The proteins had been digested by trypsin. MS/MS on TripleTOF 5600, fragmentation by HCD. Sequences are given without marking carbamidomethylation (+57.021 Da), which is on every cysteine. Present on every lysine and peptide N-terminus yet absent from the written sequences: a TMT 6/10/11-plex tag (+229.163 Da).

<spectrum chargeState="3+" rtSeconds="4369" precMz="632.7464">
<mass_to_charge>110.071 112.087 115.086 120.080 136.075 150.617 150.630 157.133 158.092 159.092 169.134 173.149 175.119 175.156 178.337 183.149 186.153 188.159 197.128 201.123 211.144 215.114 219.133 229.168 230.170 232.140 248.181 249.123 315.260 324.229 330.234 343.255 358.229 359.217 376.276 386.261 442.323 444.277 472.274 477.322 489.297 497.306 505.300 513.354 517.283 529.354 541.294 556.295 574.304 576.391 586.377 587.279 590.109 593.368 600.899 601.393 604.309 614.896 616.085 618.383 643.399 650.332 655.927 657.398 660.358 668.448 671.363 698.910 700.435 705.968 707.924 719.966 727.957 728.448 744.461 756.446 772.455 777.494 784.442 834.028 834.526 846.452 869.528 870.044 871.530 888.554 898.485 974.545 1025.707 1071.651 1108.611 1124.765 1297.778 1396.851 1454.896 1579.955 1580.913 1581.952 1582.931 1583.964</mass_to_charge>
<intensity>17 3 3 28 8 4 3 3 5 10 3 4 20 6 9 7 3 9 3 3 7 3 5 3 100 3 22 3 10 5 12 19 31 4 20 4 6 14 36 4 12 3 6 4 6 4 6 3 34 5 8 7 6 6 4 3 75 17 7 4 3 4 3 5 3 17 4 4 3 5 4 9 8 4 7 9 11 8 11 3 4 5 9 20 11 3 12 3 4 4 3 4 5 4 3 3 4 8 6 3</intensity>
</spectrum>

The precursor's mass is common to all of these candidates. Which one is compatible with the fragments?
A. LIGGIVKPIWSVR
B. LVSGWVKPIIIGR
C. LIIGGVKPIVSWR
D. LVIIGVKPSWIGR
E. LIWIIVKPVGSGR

B fits best.

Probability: 99%
Marked peaks:
230.170: tag ion
175.119: y1
343.255: b1
668.448: y6
614.896: b7^2
871.530: b6
772.455: b5
315.260: a1
159.092: imm W
719.966: b9^2
586.377: b4
777.494: y12^2
727.957: y11^2
744.461: a5
442.323: b2
324.229: internal-PII
158.092: y1-NH3
1124.765: y8
1025.707: y7
529.354: b3
513.354: y7^2
700.435: internal-GWVK
232.140: y2
215.114: y2-NH3
655.927: y9^2
112.087: imm R-NH3
1454.896: y11